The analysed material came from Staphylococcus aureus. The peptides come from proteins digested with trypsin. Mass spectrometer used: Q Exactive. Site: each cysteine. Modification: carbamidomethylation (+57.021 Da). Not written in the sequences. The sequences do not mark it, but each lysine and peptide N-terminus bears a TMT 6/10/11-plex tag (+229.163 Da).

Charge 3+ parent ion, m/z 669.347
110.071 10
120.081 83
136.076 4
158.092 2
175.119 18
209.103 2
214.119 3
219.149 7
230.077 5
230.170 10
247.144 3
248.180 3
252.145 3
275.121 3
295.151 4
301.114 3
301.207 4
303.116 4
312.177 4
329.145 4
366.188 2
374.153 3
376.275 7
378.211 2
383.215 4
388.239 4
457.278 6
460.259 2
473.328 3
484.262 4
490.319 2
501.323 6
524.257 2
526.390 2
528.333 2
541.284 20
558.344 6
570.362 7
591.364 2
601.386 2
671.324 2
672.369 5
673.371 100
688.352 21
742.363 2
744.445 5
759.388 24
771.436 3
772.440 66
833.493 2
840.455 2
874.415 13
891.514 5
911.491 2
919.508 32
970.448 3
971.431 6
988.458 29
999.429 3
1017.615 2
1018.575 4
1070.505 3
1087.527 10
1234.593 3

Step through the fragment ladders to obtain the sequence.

The precursor at m/z 669.347, charge 3+, has a neutral mass of 2005.019 Da.

Start at 19.018 (water plus a proton) and follow the y series from the C-terminus:
y1 175.119: +156.101 = R
y2 312.177: +137.058 = H
y3 383.215: +71.038 = A
y4 484.262: +101.047 = T
y5 541.284: +57.022 = G
y6 688.352: +147.068 = F
y7 759.388: +71.036 = A
y8 874.415: +115.027 = D
y9 988.458: +114.043 = N
y10 1087.527: +99.069 = V
y11 1234.593: +147.066 = F
From the final y ion to the full peptide (MH+): 771.43 = residues left unassigned

b ladder from the N-terminus, baseline proton = 1.007:
b1 301.207: +300.200 = A with the terminal +229.16
b2 388.239: +87.032 = S
b3 501.323: +113.084 = L/I
b4 558.344: +57.021 = G
b5 673.371: +115.027 = D
b6 772.440: +99.069 = V
b7 919.508: +147.068 = F
b8 1018.575: +99.067 = V

The peptide assignment is ASLGDVFVNDAFGTAHR, for which the calculated mass is 2005.022 Da. Note that the steps do not separate L from I.

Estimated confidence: secure
Marked peaks: 110.071 = imm. H | 120.081 = imm. F | 158.092 = y1-NH3 | 175.119 = y1 | 209.103 = int. AH | 214.119 = int. VN | 219.149 = int. VF-CO | 230.077 = int. ND | 230.170 = cleaved tag | 247.144 = int. VF | 295.151 = y2-NH3 | 301.114 = int. NDA | 301.207 = b1 | 312.177 = y2 | 329.145 = int. VND | 366.188 = y3-NH3 | 383.215 = y3 | 388.239 = b2 | 460.259 = int. VFVN | 473.328 = a3 | 484.262 = y4 | 501.323 = b3 | 524.257 = y5-NH3 | 541.284 = y5 | 558.344 = b4 | 671.324 = y6-NH3 | 673.371 = b5 | 688.352 = y6 | 742.363 = y7-NH3 | 744.445 = a6 | 759.388 = y7 | 772.440 = b6 | 874.415 = y8 | 891.514 = a7 | 919.508 = b7 | 970.448 = y9-H2O | 971.431 = y9-NH3 | 988.458 = y9 | 1018.575 = b8 | 1070.505 = y10-NH3 | 1087.527 = y10 | 1234.593 = y11